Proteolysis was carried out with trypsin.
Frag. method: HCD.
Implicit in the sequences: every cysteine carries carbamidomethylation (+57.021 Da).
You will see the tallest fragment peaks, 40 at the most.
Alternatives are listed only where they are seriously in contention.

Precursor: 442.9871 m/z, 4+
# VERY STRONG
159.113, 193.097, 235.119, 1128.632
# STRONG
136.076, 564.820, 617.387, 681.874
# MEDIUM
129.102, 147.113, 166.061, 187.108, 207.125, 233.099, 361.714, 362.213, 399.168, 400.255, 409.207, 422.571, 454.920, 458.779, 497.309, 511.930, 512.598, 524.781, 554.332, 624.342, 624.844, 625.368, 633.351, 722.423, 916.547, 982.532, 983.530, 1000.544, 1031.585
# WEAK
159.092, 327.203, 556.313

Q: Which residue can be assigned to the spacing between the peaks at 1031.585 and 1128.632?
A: Taking the difference yields 97.047, in agreement with proline (P), residue mass 97.053.

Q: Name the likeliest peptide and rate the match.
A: {"SVGYPHPDWIWRKK": "secure, 99%"}

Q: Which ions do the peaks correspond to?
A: 159.11 is a2 | 235.12 is int. PH | 1128.63 is y8 | 564.82 is y8^2 | 136.08 is Imm-Y | 617.39 is y4 | 681.87 is y10^2 | 916.55 is y6 | 454.92 is y10^3 | 187.11 is b2 | 207.13 is int. PH-28 | 129.10 is y1-18 | 147.11 is y1 | 633.35 is y9^2 | 624.84 is y9-17^2 | 1031.59 is y7 | 624.34 is y9-18^2 | 422.57 is y9^3 | 399.17 is int. PDW | 458.78 is y6^2 | 556.31 is y8-17^2 | 159.09 is Imm-W

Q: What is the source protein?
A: Neuroplastin (NPTN, Q9Y639), residues 261 to 274.

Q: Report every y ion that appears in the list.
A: y1, y4, y6, y7, y8, y9 and y10.

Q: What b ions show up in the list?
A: b2.